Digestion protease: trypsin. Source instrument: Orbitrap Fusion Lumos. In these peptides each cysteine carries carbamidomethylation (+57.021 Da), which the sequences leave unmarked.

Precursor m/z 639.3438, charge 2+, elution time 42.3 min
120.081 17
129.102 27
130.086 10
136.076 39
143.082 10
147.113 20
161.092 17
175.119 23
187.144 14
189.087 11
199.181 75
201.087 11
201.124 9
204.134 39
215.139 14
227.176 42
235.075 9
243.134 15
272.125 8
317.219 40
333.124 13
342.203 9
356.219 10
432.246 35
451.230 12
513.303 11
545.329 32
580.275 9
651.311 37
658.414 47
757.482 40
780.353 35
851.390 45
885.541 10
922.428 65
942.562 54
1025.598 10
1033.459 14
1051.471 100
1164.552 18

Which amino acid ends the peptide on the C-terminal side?
Lysine (K).

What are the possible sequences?
* TSM[Oxidation]GQVLLDLGK (prob. 0.85)
* TSM[Oxidation]GQVLIDLGK (prob. 0.15)
These differ only by I and L, which have the same mass.

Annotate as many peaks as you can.
129.102 = y1-H2O | 130.086 = y1-NH3 | 147.113 = y1 | 161.092 = a2 | 189.087 = b2 | 204.134 = y2 | 272.125 = b3-CH4SO | 317.219 = y3 | 333.124 = int M[Oxidation]GQ | 342.203 = int LLD | 432.246 = y4 | 545.329 = y5 | 658.414 = y6 | 757.482 = y7 | 885.541 = y8 | 942.562 = y9 | 1025.598 = y10-CH4SO